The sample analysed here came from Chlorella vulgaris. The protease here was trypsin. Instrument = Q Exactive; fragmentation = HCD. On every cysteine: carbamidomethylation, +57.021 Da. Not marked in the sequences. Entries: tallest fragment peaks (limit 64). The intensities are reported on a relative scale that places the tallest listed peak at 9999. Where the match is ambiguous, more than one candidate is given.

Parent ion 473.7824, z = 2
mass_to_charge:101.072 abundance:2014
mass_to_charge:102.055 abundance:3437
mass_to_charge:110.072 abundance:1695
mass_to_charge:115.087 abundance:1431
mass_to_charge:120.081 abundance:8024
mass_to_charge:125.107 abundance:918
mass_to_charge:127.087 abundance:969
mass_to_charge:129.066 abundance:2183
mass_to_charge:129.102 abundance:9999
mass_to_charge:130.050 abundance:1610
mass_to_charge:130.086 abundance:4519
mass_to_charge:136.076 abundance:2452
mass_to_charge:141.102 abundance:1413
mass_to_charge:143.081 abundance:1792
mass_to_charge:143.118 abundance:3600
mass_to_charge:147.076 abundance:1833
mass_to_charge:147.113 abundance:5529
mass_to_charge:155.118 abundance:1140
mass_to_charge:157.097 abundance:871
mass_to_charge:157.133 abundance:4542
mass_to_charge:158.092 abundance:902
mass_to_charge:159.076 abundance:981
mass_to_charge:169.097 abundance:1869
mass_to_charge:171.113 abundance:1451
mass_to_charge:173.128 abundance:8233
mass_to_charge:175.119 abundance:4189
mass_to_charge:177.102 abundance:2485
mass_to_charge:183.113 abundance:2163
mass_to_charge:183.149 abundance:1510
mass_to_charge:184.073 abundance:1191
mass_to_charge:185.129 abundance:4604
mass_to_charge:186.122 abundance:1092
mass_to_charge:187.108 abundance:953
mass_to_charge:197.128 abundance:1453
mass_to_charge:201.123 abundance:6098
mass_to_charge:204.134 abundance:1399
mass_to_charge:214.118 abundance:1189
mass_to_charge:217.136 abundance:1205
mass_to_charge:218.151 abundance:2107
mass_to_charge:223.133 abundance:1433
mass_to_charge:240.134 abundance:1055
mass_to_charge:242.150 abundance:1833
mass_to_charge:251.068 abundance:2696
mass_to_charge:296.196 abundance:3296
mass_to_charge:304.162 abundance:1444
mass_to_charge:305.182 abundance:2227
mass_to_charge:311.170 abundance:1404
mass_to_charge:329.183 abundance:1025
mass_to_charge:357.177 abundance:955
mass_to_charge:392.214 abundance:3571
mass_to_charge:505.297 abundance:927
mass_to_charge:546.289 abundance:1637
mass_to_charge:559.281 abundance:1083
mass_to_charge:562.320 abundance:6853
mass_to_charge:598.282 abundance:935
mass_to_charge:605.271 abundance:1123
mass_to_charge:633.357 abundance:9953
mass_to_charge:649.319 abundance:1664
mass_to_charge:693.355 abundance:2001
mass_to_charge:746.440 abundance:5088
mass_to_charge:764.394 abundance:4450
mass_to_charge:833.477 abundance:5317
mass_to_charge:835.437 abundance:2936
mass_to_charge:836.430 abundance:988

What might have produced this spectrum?
1. LSLAGLSSAK | high, 99%

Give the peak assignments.
147.113  y1
218.151  y2
305.182  y3
392.214  y4
505.297  y5
562.320  y6
633.357  y7
746.440  y8
833.477  y9
201.123  b2
129.102  y1-18
130.086  y1-17
183.113  b2-18
296.196  b3-18
173.128  a2
242.150  int(LAG)
329.183  int(SLAG)

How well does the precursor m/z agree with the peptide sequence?
The deviation from the calculated m/z of 473.7820 is +0.8 ppm.